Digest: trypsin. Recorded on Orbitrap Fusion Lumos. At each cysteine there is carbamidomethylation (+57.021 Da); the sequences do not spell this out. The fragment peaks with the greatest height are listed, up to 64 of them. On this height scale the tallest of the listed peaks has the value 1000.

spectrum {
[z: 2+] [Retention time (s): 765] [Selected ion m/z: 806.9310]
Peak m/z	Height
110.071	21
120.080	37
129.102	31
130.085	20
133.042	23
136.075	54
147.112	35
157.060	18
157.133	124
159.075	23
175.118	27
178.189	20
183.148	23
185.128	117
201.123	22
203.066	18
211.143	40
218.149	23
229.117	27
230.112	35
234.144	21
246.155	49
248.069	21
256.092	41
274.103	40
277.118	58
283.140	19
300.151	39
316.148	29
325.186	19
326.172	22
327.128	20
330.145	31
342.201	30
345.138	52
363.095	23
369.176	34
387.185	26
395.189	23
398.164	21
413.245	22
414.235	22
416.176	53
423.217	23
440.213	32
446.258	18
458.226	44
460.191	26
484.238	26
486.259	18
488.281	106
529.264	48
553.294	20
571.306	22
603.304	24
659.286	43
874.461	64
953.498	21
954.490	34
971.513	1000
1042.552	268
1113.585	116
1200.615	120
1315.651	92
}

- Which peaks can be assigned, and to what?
  y1 +R: 175.118
y2 +A: 246.155
y4 +LE: 488.281
y5 +D: 603.304
y8 +GTL: 874.461
y9 +P: 971.513
y9(2+): 486.259
y10 +A: 1042.552
y11 +A: 1113.585
y12 +S: 1200.615
y13 +D: 1315.651
b2 +AL: 185.128
b6: 571.306
y9-H2O: 953.498
y9-NH3: 954.490
b6-H2O: 553.294
a2: 157.133
internal-SA: 159.075
internal-LD-CO: 201.123
internal-DS: 203.066
internal-LD: 229.117
internal-SAA: 230.112
internal-DSA-H2O: 256.092
internal-DSA: 274.103
internal-LDS: 316.148
internal-LLD: 342.201
internal-DSAA: 345.138
internal-LDSA: 387.185
internal-PGTLD: 484.238

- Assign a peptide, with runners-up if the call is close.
  ALLDSAAPGTLDLEAR
How sure: secure
Other candidates: none found

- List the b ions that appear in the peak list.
  b2 and b6.

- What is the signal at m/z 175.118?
  That's y1 at m/z 175.118, in other words the last residue (R), charge 1+.